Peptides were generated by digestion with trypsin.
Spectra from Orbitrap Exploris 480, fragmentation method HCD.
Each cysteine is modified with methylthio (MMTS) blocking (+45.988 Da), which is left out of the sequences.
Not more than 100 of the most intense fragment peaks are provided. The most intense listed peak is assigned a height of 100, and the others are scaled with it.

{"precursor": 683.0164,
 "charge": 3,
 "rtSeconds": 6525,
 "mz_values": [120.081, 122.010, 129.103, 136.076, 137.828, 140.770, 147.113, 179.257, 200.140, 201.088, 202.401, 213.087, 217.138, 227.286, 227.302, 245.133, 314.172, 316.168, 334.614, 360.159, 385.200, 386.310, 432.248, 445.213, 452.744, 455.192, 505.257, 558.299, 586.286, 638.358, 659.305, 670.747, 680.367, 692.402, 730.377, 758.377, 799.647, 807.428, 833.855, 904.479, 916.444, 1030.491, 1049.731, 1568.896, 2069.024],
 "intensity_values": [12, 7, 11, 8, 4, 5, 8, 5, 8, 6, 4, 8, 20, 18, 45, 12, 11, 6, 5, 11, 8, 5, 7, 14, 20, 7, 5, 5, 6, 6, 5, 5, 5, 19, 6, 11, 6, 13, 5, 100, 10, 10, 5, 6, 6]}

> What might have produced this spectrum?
{"MLAEIGTAENIPDFIEGVK": "99%"}

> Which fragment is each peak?
904.479 y8; 217.138 a2; 452.744 y8²⁺; 692.402 y6; 445.213 b4; 807.428 y7; 120.081 imm F; 245.133 b2; 129.103 y1-H2O; 314.172 LAE internal; 360.159 PDF internal; 916.444 b9; 1030.491 b10; 147.113 y1; 213.087 PD internal; 432.248 y4; 316.168 b3; 201.088 AE internal; 558.299 b5; 659.305 PDFIEG internal

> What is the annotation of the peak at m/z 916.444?
Ion: b9. m/z: 916.444. Corresponds to the first 9 residues (MLAEIGTAE), charge 1+.